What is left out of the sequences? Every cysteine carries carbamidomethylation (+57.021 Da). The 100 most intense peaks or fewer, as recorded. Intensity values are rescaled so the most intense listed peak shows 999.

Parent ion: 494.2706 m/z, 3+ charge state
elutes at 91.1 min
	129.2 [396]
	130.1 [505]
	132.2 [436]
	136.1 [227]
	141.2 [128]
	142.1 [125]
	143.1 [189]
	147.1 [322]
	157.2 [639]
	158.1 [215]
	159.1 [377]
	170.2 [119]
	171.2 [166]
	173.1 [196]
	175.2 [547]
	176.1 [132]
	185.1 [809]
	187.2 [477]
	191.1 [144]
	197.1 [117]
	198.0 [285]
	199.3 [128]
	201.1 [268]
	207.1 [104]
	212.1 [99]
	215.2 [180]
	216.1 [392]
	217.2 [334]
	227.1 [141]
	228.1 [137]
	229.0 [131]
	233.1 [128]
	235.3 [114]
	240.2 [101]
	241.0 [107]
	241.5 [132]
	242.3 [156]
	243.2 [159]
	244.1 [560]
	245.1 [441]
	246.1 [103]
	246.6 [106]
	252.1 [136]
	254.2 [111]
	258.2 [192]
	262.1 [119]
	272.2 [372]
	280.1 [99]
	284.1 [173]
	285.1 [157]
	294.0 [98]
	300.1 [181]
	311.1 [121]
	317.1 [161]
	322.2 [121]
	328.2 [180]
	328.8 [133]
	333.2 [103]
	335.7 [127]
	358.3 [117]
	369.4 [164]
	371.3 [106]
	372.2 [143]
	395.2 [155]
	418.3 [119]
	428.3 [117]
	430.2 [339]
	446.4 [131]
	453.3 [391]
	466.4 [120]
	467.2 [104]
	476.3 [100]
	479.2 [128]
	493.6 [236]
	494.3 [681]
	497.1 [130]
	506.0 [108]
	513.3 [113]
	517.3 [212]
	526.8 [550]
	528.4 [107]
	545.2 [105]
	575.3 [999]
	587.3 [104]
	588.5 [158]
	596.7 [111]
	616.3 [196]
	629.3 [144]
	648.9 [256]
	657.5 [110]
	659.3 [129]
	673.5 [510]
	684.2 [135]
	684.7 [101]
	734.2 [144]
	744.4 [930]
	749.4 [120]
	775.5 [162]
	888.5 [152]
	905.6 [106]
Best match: LAFPFLYNSRPR (prob. 99%)
Calculated mass: 1479.7987 Da; Species: Prymnesium parvum; Precursor neutral mass: 1479.790 Da; Residues whose order the peaks leave open: L6-Y7, N8-S9
Assignments: y9^2 575.3; b2 185.1; a2 or y1-18 157.2; y8^2 526.8; y1 175.2; y7^2 453.3; y2 272.2; y10^2 648.9; Imm-Y 136.1; y5 629.3; y3 428.3; y7 905.6; y11^2 684.7

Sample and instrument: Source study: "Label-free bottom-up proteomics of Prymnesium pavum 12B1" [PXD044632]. Sampled organism(s): Prymnesium parvum. Sample conditions: strain: 12B1; material: lyophilized cell pellet; extract: tryptic peptides (urea/SDS lysate). Proteolysis: trypsin. Run on Orbitrap Fusion, fragmented with HCD. The fragment scans are low resolution (about ±0.5 m/z).